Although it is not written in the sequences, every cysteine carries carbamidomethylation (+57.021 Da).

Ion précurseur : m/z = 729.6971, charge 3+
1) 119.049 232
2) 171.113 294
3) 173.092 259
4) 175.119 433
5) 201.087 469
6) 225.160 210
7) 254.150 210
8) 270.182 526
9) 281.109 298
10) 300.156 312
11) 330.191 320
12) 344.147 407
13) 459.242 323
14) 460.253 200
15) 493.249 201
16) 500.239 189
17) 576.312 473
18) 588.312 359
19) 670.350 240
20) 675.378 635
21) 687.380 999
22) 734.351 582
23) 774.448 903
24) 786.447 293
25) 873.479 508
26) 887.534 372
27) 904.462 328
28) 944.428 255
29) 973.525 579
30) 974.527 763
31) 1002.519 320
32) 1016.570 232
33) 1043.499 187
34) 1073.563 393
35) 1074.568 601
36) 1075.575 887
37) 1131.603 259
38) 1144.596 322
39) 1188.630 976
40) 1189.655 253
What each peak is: y1 (175.12); y4 (460.25); y5 (588.31); y6 (687.38); y7 (786.45); y8 (873.48); y9 (1002.52); y10 (1073.56); y11 (1144.60); b2 (201.09); b3 (300.16); b5 (500.24); b9 (944.43); b10 (1043.50); y6-NH3 (670.35); y9-NH3++ (493.25); a2 (173.09); internal DEV (344.15)
Best match: AEVAEVTDEVAAESVVQVADR, 0.99
PTMs: none; Molecular formula: C91H151N25O37; Calculated mass: 2186.0703 Da; Error: -0.4 ppm; Bond coverage: 13 of 20; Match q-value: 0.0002; Organism: Mycobacterium tuberculosis; Residues whose order the peaks leave open: A1-E2, A4-E5, V6-E9, V18-D20

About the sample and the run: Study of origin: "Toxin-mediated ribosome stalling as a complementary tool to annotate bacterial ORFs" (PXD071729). Sampled organism(s): Mycobacterium tuberculosis H37Rv. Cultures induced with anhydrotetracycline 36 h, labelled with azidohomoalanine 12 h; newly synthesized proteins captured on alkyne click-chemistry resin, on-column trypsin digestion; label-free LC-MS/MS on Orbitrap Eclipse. For digestion, trypsin was used. MS/MS acquired on Orbitrap Eclipse.